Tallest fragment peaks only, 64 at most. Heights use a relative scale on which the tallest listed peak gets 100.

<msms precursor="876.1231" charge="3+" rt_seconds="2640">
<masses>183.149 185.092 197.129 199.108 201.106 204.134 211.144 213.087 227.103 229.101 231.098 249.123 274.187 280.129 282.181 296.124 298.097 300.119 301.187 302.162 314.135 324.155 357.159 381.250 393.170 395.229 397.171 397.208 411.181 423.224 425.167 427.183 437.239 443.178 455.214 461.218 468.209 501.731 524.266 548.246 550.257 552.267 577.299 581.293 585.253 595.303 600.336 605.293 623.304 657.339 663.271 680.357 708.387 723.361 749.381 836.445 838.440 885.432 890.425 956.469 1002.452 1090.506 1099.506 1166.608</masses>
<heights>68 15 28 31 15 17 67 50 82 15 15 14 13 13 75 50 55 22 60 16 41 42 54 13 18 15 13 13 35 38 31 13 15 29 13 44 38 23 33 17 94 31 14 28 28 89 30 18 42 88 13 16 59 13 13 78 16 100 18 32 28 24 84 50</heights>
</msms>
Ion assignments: 204.134: y2 +GK, 301.187: y3 +P, 461.218: y4 +C[+57.0215], 657.339: y6 +PV, 885.432: y8 +PM, 956.469: y9 +A, 1166.608: y11 +PL, 427.183: b4, 623.304: b6 +PV, 1090.506: b11, 280.129: b3-H2O, 605.293: b6-H2O, 282.181: int PAI, 300.119: int PDS, 324.155: int PEP, 357.159: int PVC[+57.0215], 381.250: int PAIV, 397.171: int PDSP, 423.224: int PEPV, 468.209: int PDSPA, 581.293: int PDSPAI, 585.253: int PMPVC[+57.0215]
Top hit: EAPEPVPDSPAIVSAPLAPMPVC[+57.0215]PGK (high)
Modifications: carbamidomethylation on C23
Formula: C117H188N28O36S2
Monoisotopic mass: 2625.3182 Da
Matched intensity: 38%
Cleavages seen: 10 of 25
Precursor neutral mass: 2625.347 Da
Residues whose order the peaks leave open: E1-E4, P5-V6, P7-A11, I12-A15, P16-L17, P19-M20, P21-V22, G25-K26

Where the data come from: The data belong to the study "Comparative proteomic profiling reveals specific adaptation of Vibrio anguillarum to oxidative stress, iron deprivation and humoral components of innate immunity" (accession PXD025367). Sample conditions: organism: Vibrio anguillarum. Proteolysis was carried out with trypsin. Instrument and fragmentation method: Q Exactive, HCD.